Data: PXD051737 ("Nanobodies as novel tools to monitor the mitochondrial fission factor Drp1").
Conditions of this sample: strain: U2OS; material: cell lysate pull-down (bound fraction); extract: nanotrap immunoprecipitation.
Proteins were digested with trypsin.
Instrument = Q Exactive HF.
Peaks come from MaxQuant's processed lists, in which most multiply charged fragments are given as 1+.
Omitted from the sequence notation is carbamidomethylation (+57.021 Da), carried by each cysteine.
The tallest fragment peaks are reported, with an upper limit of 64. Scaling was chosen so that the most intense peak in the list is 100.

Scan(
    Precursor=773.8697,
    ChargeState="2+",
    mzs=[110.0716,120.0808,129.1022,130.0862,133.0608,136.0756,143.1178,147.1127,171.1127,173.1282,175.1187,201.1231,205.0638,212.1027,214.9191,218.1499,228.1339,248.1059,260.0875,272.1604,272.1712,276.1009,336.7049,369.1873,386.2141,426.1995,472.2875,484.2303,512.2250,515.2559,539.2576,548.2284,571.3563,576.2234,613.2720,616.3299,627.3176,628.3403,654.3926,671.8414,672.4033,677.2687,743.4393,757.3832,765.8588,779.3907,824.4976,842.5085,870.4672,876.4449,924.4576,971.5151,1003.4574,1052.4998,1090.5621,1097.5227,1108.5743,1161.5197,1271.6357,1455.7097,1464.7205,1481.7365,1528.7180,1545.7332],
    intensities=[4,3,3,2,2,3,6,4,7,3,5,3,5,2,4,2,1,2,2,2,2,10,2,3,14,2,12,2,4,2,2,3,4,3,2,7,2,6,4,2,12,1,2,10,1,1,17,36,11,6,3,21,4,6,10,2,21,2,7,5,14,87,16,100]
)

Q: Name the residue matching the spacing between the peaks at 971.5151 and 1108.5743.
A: Observed 137.0592, residue mass 137.0589, matched to histidine (H).

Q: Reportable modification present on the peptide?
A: Yes, it carries oxidation on M1.

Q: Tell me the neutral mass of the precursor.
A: 1545.725 Da, the result of (m/z minus 1.00728) times 2.

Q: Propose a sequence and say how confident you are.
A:
  M(ox)GAYHTIELEPNR, 0.99

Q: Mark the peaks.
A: 175.1187 is y1 +R | 386.2141 is y3 +PN | 515.2559 is y4 +E | 628.3403 is y5 +L | 757.3832 is y6 +E | 870.4672 is y7 +I | 971.5151 is y8 +T | 1108.5743 is y9 +H | 1271.6357 is y10 +Y | 671.8414 is y11(2+) +A | 205.0638 is b2 +M(ox)G | 276.1009 is b3 +A | 576.2234 is b5 +YH | 677.2687 is b6 +T | 1161.5197 is b10 | 369.1873 is y3-NH3 | 1090.5621 is y9-H2O | 627.3176 is y10-H2O(2+) | 212.1027 is b3-CH4SO | 512.2250 is b5-CH4SO | 613.2720 is b6-CH4SO | 1097.5227 is b10-CH4SO | 248.1059 is a3 | 548.2284 is a5 | 110.0716 is immonium H | 136.0756 is immonium Y